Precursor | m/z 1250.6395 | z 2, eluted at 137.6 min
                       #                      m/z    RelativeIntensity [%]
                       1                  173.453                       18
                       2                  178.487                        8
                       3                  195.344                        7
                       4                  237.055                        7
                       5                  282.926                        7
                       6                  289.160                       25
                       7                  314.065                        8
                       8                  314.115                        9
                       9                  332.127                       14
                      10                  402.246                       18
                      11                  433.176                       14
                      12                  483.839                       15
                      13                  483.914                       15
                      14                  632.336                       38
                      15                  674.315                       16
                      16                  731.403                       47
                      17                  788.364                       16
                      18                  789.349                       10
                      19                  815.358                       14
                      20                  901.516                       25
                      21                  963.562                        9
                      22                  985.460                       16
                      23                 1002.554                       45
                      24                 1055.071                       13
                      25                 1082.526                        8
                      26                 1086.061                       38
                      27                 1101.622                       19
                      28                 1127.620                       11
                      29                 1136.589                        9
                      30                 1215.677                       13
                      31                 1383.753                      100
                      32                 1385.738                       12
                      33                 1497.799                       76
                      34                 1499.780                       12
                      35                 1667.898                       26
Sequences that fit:
1. DLTPSM[Oxidation]TAGINPANVTGIVTELGGR	99%
Mods: oxidation on M6
Calculated monoisotopic mass: 2499.2639 Da
Cleavages seen: 13 of 24
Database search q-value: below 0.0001
Explained peaks:
mz,ion
289.160,y3
314.115,PSM[Oxidation]-H2O internal
332.127,PSM[Oxidation] internal
402.246,y4
433.176,TPSM[Oxidation] internal
632.336,y6
731.403,y7
815.358,b8-H2O
901.516,y9
985.460,b10-H2O
1002.554,y10
1086.061,y22(2+)
1101.622,y11
1136.589,y23(2+)
1215.677,y12
1383.753,y14
1497.799,y15
1667.898,y17

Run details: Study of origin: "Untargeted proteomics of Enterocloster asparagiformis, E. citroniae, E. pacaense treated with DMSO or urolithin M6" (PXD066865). Experimental condition: material: cell lysate; treatment: vehicle (DMSO); time: 4 h. Peptides were generated by digestion with trypsin. MS instrument: Orbitrap Fusion.